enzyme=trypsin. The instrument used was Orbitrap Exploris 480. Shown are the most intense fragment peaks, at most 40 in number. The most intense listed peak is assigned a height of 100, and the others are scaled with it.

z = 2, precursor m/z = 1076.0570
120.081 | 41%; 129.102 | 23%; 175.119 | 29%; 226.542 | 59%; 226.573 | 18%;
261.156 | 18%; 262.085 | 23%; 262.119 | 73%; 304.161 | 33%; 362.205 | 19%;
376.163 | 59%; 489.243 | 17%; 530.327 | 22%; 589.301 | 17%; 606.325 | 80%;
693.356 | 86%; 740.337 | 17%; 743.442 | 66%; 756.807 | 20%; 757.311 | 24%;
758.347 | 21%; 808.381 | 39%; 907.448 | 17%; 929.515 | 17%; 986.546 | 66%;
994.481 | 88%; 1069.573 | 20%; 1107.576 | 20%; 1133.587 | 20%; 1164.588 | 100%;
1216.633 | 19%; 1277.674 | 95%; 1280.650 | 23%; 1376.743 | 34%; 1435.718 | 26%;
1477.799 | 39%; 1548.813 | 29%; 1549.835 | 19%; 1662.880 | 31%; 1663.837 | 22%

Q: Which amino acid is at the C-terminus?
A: Lysine, symbol K.

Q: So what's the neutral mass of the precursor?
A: The calculation (m/z − 1.00728) × 2 returns 2150.099 Da.

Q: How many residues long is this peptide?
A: Number of residues: 20.

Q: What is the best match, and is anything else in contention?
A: FNNLNATVLGISVDSPFTNK (very high)

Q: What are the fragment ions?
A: imm F = 120.081, y1-H2O = 129.102, y2 = 261.156, b2 = 262.119, y3 = 362.205, b3 = 376.163, b4 = 489.243, y5-NH3 = 589.301, y5 = 606.325, y6 = 693.356, b7-NH3 = 758.347, y7 = 808.381, y8 = 907.448, y9 = 994.481, y10 = 1107.576, y11 = 1164.588, y12 = 1277.674, y13 = 1376.743, y14 = 1477.799, y15 = 1548.813, y16 = 1662.880